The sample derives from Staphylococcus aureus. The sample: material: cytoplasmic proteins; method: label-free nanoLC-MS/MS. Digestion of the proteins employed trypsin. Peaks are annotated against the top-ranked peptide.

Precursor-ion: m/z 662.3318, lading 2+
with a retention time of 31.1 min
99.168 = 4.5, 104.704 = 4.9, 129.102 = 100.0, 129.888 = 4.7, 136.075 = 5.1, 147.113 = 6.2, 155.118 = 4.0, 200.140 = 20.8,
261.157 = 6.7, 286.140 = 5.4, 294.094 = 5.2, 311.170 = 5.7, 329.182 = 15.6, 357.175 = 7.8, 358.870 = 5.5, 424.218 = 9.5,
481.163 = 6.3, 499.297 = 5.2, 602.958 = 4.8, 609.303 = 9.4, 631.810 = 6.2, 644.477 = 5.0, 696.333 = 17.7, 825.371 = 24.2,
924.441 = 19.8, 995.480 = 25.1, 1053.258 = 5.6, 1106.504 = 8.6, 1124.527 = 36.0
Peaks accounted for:
m/z 129.102: y1-H2O
m/z 136.075: immonium Y
m/z 147.113: y1
m/z 200.140: b2
m/z 261.157: y2
m/z 311.170: b3-H2O
m/z 329.182: b3
m/z 424.218: y3
m/z 609.303: y5
m/z 696.333: y6
m/z 825.371: y7
m/z 924.441: y8
m/z 995.480: y9
m/z 1106.504: y10-H2O
m/z 1124.527: y10
Top hit: AKEAVESGQYNK
Confidence: confident, 99%
Runners-up: none
Molecular formula: C56H90N16O21; Calculated mass: 1322.6466 Da; Matched intensity: 81%; Cleavages seen: 9 of 11; Measured neutral mass: 1322.649 Da